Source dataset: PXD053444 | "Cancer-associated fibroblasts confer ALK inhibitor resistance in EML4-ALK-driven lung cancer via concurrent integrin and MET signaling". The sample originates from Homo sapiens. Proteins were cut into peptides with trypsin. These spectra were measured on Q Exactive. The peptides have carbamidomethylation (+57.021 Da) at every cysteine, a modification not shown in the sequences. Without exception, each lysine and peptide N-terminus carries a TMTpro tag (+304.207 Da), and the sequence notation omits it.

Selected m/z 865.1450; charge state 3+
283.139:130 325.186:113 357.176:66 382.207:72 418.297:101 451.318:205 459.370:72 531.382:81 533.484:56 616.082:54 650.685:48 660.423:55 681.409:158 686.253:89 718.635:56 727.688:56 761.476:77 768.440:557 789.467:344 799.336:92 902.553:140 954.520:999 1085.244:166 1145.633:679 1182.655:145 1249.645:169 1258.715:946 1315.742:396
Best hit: IIEELQDLGPQVWSETK
Chance of being right: 90%
PTMs: only the fixed ones | Elemental formula: C105[13C]14H191N23[15N]4O36 | Mass error: -6.3 ppm | Matched intensity: 84% | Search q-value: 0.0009 | Neutral mass: 2592.413 Da
Explained peaks: y1 +K (451.32), y3 +ET (681.41), y4 +S (768.44), y5 +W (954.52), b1 +I (418.30), b2 +I (531.38), b3 +E (660.42), b4 +E (789.47), b5 +L (902.55), b7 +QD (1145.63), b8 +L (1258.72), b9 +G (1315.74), a4 (761.48), internal-GPQ (283.14), internal-PQV (325.19), internal-LQD (357.18), internal-GPQV (382.21)